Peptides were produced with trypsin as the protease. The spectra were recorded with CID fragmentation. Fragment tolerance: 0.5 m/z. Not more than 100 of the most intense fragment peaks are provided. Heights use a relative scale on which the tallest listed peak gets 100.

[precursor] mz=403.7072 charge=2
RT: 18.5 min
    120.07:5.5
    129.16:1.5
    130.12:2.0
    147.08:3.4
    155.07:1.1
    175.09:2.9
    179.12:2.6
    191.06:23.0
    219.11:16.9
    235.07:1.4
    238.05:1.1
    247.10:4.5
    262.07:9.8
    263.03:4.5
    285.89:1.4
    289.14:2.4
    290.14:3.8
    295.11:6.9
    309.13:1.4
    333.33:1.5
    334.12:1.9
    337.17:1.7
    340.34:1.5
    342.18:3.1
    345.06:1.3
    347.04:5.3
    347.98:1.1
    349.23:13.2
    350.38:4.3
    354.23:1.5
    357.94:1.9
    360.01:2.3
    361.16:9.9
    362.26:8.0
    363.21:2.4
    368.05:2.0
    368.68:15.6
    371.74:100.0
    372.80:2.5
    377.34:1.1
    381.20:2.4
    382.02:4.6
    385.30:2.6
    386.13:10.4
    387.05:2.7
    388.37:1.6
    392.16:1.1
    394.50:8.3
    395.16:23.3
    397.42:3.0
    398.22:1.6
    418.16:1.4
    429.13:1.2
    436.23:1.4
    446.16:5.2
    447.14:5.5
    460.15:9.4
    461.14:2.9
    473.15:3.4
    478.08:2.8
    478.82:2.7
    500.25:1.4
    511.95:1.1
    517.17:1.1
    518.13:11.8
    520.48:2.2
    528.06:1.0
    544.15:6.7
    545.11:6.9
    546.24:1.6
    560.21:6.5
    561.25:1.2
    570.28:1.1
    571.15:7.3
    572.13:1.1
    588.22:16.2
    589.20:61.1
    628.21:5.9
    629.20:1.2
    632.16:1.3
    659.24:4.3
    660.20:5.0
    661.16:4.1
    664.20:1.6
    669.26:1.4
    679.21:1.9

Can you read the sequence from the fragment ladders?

The precursor has m/z 403.7072 and charge 2+, which gives a neutral mass of 805.400 Da.

From the C-terminus, the y series, with water plus one proton (19.018) as its origin:
y1 147.08: +128.06 = K/Q
y2 262.07: +114.99 = D
y3 361.16: +99.09 = V
y4 460.15: +98.99 = V
y5 588.22: +128.07 = K/Q
y6 659.24: +71.02 = A
Subtracting the last y ion from MH+: 147.17 = possibly F, or M(+15.99)

Starting from a proton (1.007), the b series reads from the N-terminus:
b2 219.11: +218.10 = a gap, perhaps A + F, or A + M(+15.99), or M + S
b3 347.04: +127.93 = K/Q
b4 446.16: +99.12 = V
b5 545.11: +98.95 = V
b6 660.20: +115.09 = D
The whole peptide (MH+ - H2O) lies 128.20 above the last b ion, matching K/Q

Sequence with mass gaps: <gap 147.17>A(K/Q)VVD(K/Q).

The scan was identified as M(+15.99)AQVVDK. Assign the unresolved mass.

147.17: M(+15.99), 147.035 by calculation
Its calculated mass is 805.400 Da, and the precursor gives 805.400.

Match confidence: near certain, 99%
Marked peaks: 120.07 [a1]; 147.08 [y1]; 191.06 [a2]; 219.11 [b2]; 262.07 [y2]; 347.04 [b3]; 361.16 [y3]; 394.50 [p-H2O++]; 446.16 [b4]; 460.15 [y4]; 461.14 [y4 13C]; 545.11 [b5]; 546.24 [b5 13C]; 588.22 [y5]; 659.24 [y6]; 660.20 [b6]